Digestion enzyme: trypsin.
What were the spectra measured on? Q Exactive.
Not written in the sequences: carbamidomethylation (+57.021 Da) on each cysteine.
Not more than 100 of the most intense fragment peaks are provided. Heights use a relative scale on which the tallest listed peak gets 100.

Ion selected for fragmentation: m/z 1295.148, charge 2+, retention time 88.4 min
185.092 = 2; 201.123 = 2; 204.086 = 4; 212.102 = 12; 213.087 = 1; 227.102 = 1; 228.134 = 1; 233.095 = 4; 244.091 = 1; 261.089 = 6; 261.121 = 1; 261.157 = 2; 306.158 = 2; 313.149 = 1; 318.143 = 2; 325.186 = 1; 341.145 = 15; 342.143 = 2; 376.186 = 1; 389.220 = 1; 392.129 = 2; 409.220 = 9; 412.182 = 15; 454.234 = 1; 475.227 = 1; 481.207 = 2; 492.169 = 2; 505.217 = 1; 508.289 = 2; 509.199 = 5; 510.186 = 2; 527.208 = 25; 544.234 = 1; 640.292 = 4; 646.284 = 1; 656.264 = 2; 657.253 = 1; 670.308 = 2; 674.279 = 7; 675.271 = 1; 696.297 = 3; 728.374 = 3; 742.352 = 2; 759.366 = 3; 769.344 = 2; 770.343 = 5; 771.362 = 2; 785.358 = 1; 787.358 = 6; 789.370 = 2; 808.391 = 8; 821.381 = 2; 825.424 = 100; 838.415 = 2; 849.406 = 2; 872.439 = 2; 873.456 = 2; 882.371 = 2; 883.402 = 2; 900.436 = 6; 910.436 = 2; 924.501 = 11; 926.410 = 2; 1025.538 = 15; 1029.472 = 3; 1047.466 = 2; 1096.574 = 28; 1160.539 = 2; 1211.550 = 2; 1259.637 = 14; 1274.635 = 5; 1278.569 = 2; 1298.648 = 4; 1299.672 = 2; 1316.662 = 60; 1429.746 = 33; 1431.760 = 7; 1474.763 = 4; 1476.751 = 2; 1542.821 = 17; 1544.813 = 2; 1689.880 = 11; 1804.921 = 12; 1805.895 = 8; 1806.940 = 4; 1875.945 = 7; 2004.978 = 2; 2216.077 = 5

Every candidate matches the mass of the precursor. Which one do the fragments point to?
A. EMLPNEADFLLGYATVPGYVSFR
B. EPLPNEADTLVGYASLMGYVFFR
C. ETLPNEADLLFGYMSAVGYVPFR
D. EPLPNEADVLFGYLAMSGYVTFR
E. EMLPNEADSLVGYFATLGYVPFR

EMLPNEADFLLGYATVPGYVSFR, option A. Ion matches (b and y): 20 for A, 1 for B, 1 for C, 1 for D and 7 for E.

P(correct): 90%
What each peak is: {"409.22": "y_3", "508.29": "y_4", "728.37": "y_6", "825.42": "y_7", "924.50": "y_8", "1025.54": "y_9", "1096.57": "y_10", "1259.64": "y_11", "1316.66": "y_12", "1429.75": "y_13", "1542.82": "y_14", "1689.88": "y_15", "1804.92": "y_16", "1875.95": "y_17", "2004.98": "y_18", "2216.08": "y_20", "261.09": "b_2", "785.36": "b_7", "1047.47": "b_9", "1160.54": "b_10", "808.39": "y_7-NH3", "1298.65": "y_12-H2O", "696.30": "b_6-H2O", "882.37": "b_8-H2O", "233.10": "a_2", "201.12": "internal-TV", "212.10": "internal-PN", "244.09": "internal-NE", "261.16": "internal-FL", "318.14": "internal-PGY", "325.19": "internal-LPN", "341.15": "internal-PNE", "376.19": "internal-DFL", "412.18": "internal-PNEA", "527.21": "internal-PNEAD", "674.28": "internal-PNEADF"}